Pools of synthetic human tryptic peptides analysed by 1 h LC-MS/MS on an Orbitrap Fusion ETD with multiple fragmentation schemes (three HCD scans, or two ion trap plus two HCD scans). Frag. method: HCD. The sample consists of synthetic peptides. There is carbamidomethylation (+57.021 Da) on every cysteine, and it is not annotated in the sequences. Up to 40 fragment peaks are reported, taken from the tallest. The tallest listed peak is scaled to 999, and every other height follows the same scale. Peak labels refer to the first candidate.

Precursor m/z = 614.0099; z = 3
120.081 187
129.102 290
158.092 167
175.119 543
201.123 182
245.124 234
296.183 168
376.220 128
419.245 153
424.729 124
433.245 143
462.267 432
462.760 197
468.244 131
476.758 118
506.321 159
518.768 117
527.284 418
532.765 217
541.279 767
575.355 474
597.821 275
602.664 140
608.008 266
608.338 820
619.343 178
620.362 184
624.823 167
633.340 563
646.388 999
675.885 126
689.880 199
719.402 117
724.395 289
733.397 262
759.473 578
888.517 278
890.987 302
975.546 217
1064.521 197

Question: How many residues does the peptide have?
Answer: It contains 16 residues.

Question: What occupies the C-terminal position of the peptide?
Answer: Residue: arginine (R).

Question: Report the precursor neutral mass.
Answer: From (m/z − 1.00728) × 3 we get 1839.008 Da.

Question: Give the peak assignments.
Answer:
y1: 175.119
y4: 462.267
y5: 575.355
y6: 646.388
y7: 759.473
y8: 888.517
y9: 975.546
b6^2+: 376.220
b7^2+: 433.245
b8^2+: 476.758
b9^2+: 541.279
b10^2+: 597.821
b11^2+: 633.340
b12^2+: 689.880
b13^2+: 733.397
y1-NH3: 158.092
y2-NH3: 245.124
b2-NH3: 296.183
b4-NH3: 506.321
b5-NH3: 620.362
b7-NH3^2+: 424.729
b8-NH3^2+: 468.244
b9-NH3: 1064.521
b9-NH3^2+: 532.765
b11-NH3^2+: 624.823
b13-H2O^2+: 724.395
parent-H2O^3+: 608.008
parent-NH3^3+: 608.338
int LS: 201.123

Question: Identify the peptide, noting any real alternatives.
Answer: RRPLNNNSEIALSLSR
P(correct): 0.99
Could also be: nothing close